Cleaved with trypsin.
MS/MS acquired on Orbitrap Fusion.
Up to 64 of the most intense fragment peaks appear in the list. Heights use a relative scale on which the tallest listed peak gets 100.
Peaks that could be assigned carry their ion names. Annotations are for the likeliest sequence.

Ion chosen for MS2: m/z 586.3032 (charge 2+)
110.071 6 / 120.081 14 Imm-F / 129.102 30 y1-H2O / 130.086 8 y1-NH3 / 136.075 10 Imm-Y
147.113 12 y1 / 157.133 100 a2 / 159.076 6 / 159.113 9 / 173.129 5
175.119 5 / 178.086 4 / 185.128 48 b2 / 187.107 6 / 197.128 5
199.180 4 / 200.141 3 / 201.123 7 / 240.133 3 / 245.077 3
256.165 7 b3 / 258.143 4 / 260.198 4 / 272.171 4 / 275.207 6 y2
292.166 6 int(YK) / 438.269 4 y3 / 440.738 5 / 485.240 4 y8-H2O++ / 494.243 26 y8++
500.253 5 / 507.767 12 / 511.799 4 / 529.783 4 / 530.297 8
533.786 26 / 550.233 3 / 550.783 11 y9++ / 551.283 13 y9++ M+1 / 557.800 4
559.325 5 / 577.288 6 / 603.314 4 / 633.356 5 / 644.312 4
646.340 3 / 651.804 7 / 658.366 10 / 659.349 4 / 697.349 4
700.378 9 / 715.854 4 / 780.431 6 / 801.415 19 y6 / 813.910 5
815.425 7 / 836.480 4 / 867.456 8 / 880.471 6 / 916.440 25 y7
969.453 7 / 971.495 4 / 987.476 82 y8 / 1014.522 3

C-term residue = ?
Lysine, K.

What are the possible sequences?
ALADTDFYKK (secure)

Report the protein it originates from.
Respiratory-chain NADH dehydrogenase 51 Kd subunit (CLOSTASPAR_04869, C0D6H2, [Clostridium] asparagiforme), residues 82 to 91.

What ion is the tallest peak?
m/z 157.133 represents a2, namely the first 2 residues (AL), charge 1+, minus CO.

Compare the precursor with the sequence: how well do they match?
Against the calculated m/z of 586.3033, the error is -0.2 ppm.

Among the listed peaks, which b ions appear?
b2 and b3.